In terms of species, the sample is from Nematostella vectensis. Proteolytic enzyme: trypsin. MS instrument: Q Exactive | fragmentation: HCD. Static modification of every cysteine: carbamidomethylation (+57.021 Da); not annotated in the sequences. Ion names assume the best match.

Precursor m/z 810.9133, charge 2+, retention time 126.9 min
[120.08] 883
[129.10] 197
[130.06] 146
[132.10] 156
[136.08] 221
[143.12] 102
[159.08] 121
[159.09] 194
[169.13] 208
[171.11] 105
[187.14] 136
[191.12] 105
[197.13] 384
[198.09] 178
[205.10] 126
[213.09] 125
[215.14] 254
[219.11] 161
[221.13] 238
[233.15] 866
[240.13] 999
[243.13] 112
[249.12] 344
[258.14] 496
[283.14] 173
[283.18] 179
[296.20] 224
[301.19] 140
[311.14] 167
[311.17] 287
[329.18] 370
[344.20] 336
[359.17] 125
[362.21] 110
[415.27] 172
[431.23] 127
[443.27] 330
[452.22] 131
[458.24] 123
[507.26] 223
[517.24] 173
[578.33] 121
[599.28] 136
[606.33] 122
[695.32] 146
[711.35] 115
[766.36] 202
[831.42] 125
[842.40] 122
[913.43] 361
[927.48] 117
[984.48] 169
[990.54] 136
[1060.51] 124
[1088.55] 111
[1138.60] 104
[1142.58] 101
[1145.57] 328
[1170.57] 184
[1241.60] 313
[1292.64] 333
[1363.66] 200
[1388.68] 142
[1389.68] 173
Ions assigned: 132.10: y_1 +L, 233.15: y_2 +T, 831.42: y_7, 1088.55: y_10 +SGL, 1145.57: y_11 +G, 1292.64: y_12 +F, 1363.66: y_13 +A, 159.08: b_2 +GT, 258.14: b_3 +V, 329.18: b_4 +A, 927.48: b_10, 984.48: b_11 +G, 1170.57: b_12 +W, 1241.60: b_13 +A, 1388.68: b_14 +F, 215.14: y_2-H2O, 362.21: y_3-H2O, 240.13: b_3-H2O, 311.17: b_4-H2O, 458.24: b_5-H2O, 301.19: a_4, 1142.58: a_12, 143.12: internal VA-CO, 171.11: internal VA, 191.12: internal AF-CO, 205.10: internal FG, 219.11: internal AF, 221.13: internal FT-CO, 249.12: internal FT, 120.08: imm(F), 159.09: imm(W), 1389.68: b_14 M+1
Candidate peptides:
* GTVAFGSGLHGWAFTL, probability 99%
Formula: C77H109N19O20
Theoretical neutral mass: 1619.8096 Da
Precursor error: +1.5 ppm
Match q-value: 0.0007
Observed mass: 1619.812 Da